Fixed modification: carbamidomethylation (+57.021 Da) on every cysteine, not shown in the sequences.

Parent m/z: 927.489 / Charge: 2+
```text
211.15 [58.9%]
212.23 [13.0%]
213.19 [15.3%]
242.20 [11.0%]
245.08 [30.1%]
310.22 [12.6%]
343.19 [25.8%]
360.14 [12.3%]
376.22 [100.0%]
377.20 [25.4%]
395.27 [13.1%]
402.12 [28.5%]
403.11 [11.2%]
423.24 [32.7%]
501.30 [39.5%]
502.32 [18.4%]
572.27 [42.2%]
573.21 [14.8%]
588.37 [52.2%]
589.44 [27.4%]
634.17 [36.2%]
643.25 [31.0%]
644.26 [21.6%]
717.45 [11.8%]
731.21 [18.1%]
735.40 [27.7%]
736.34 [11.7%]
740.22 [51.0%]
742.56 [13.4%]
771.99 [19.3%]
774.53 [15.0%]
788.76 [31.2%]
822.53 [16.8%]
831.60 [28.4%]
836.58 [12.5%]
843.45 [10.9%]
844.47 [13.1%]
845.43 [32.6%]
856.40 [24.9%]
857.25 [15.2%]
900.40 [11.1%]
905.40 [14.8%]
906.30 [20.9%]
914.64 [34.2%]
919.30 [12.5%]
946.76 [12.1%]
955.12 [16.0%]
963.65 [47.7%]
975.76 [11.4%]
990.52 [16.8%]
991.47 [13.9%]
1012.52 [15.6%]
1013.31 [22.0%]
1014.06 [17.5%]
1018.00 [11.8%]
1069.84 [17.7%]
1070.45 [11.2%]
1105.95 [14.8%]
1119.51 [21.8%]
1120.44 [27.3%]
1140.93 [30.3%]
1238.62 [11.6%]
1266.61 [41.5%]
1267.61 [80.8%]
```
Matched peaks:
y3 +PIF	376.22
y5 +PD	588.37
y6 +F	735.40
b2 +KL	242.20
b3 +T	343.19
b6 +GKD	643.25
b7 +V	742.56
b8 +T	843.45
b9 +F	990.52
b10 +E	1119.51
b11 +F	1266.61
a11	1238.62
y3 13C	377.20
y6 13C	736.34
Top candidate: KLTGKDVTFEFPDPIF (confidence 99%)
Molecular formula: C89H132N18O25; Intensity explained: 26%; Cleavages seen: 9 of 15; Species: Caenorhabditis elegans; Neutral mass: 1852.963 Da; Order not shown by the fragments: K1-L2, G4-D6, P12-D13, P14-F16

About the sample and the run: Taxon: Caenorhabditis elegans. Experimental condition: strain: N2; genotype: wild type; material: whole worms; time: young adult; extract: amyloid enrichment (water-recovered, NaCl-precipitated insoluble fraction). Enzyme used for proteolysis: trypsin. Fragmentation by HCD; spectra measured on Orbitrap Fusion Lumos. Fragment m/z values are accurate only to about 0.5.